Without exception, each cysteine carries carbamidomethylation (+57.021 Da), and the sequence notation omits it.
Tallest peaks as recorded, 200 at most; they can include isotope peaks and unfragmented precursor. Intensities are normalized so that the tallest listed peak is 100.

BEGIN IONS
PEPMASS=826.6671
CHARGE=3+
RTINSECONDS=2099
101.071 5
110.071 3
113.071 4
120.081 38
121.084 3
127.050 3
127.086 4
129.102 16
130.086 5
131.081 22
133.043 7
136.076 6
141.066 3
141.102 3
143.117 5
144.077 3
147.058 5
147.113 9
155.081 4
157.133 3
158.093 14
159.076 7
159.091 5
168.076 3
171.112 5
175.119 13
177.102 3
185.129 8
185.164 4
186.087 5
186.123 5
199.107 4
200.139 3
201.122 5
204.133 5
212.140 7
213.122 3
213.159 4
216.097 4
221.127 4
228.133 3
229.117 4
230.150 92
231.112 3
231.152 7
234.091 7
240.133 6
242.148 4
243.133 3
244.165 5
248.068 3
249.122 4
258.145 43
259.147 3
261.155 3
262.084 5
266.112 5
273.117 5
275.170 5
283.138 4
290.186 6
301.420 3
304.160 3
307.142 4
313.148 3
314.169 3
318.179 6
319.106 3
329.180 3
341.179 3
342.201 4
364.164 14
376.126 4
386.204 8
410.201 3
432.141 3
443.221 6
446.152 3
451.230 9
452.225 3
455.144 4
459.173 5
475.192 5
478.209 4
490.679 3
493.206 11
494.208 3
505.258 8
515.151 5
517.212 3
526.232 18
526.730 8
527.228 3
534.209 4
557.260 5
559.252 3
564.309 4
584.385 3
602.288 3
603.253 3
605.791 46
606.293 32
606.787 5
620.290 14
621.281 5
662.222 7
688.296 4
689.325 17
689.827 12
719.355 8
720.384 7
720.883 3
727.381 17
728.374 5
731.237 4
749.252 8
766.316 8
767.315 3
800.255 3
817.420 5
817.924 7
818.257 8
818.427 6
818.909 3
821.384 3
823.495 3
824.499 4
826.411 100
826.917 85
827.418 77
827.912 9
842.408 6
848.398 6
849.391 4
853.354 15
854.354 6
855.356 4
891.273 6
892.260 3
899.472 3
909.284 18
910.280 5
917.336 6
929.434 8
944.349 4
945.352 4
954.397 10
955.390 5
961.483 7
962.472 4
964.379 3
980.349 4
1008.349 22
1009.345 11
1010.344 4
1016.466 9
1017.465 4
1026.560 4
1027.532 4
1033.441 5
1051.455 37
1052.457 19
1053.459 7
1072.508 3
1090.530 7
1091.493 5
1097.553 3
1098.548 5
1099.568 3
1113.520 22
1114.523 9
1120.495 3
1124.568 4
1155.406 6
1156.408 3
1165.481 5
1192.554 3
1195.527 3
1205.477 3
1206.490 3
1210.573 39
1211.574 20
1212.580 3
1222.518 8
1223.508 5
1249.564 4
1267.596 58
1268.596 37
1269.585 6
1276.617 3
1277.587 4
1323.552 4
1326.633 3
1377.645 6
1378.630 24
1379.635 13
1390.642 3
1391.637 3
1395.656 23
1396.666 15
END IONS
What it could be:
* M(+15.99)DHDFSCVFTGNPTSCIEGCK	0.98
Mods: oxidation on M1
Elemental formula: C101H152N28O37S4
Explained intensity: 23%
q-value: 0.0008
Measured neutral mass: 2476.979 Da
Annotated peaks:
110.071: immonium H
120.081: immonium F
121.084: immonium F isotope
129.102: y(1)-H2O
130.086: y(1)-NH3
133.043: immonium C(cam)
147.113: y(1)
273.117: internal-TGN
307.142: y(2)
313.148: internal-NPT
364.164: y(3)
455.144: b(7)++
475.192: y(4)-H2O
493.206: y(4)
494.208: internal-FSCV
515.151: b(4)
526.232: y(9)++
526.730: y(9)++ isotope
527.228: y(9)++ 2nd isotope
559.252: internal-PTSCI
603.253: y(11)-NH3++
662.222: b(5)
688.296: internal-PTSCIE
731.237: b(6)-H2O
749.252: b(6)
766.316: y(6)
767.315: y(6) isotope
853.354: y(7)
854.354: y(7) isotope
855.356: y(7) 2nd isotope
891.273: b(7)-H2O
909.284: b(7)
910.280: b(7) isotope
944.349: b(8)-CH4SO
945.352: b(8)-CH4SO isotope
954.397: y(8)
980.349: a(8)
1008.349: b(8)
1009.345: b(8) isotope
1010.344: b(8) 2nd isotope
1033.441: y(9)-H2O
1051.455: y(9)
1052.457: y(9) isotope
1053.459: y(9) 2nd isotope
1155.406: b(9)
1156.408: b(9) isotope
1165.481: y(10)
1205.477: y(11)-NH3
1206.490: y(11)-NH3 isotope
1222.518: y(11)
1323.552: y(12)

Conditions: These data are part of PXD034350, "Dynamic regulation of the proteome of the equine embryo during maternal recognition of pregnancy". The biological source of the sample is Equus caballus. Conditions of this sample: material: embryo (conceptus). Protease for the digest: trypsin. How were the spectra acquired? On Q Exactive HF, using HCD.